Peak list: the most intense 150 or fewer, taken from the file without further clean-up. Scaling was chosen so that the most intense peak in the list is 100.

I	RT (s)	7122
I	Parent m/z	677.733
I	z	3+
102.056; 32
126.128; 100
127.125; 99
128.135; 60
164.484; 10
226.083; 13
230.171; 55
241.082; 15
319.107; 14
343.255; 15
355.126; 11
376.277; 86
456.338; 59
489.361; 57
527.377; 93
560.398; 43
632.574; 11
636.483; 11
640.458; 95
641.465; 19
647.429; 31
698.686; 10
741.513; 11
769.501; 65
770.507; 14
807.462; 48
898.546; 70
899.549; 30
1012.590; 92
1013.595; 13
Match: [+229.1629]-LIAIEENVIC[+57.0215]SALK[+229.1629] (99%)
Modified residues: a TMT 6/10/11-plex tag on the N-terminus, carbamidomethylation on C10 and a TMT 6/10/11-plex tag on K14 | Explained intensity: 94% | Bond coverage: 12 of 13 | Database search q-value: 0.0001 | Species: Danio rerio | Measured neutral mass: 2030.177 Da
Fragment assignments:
reporter	126.128
reporter	127.125
b(4)	640.458
b(3)	527.377
b(7)	1012.590
y(1)	376.277
b(6)	898.546
b(5)	769.501
reporter	128.135
b(2)	456.338
y(2)	489.361
intact tag	230.171
y(5)	807.462
y(3)	560.398
Imm-E	102.056
y(4)	647.429
b(6) 13C	899.549
b(4) 13C	641.465
b(1)	343.255
b(5) 13C	770.507
int(C[+57.0215]SA)	319.107
b(7) 13C	1013.595
a(5)	741.513

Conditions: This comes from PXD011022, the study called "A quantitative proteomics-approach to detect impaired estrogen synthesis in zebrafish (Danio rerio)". organism=Danio rerio. Sample details: material: liver; time: 21 days exposure. The protease used was trypsin. The experiment used Q Exactive as its mass spectrometer.